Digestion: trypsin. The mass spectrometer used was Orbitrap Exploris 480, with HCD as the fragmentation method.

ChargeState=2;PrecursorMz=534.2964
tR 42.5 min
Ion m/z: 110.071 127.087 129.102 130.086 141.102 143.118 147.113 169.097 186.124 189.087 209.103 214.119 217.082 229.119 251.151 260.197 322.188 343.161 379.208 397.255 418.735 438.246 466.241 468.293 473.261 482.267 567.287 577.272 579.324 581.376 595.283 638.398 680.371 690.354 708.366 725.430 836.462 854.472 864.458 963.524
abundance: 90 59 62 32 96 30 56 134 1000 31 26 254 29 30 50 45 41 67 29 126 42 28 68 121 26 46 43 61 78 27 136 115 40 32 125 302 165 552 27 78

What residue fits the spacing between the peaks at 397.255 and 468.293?
For a gap of 71.038, the match is alanine (A), with residue mass 71.037.

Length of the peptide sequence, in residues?
A total of 10 residues.

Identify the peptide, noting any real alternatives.
NVESGIAHIK, 99%

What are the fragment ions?
y1 (147.113), y2 (260.197), y3 (397.255), y4 (468.293), y5 (581.376), y6 (638.398), y7 (725.430), y8 (854.472), b2 (214.119), b3 (343.161), y1-H2O (129.102), y1-NH3 (130.086), y8-H2O (836.462), y8-H2O++ (418.735), a2 (186.124), int ES-CO (189.087), int AH (209.103), int ES (217.082), int VE (229.119), int HI (251.151), int IAH (322.188), int GIAH (379.208), imm H (110.071)

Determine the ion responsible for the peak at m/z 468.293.
Ion: y4. m/z: 468.293. Corresponds to the last 4 residues (AHIK), charge 1+.

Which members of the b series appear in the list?
b2 and b3.

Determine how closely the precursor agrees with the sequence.
Referenced to the computed m/z of 534.2958, the error is +1.1 ppm.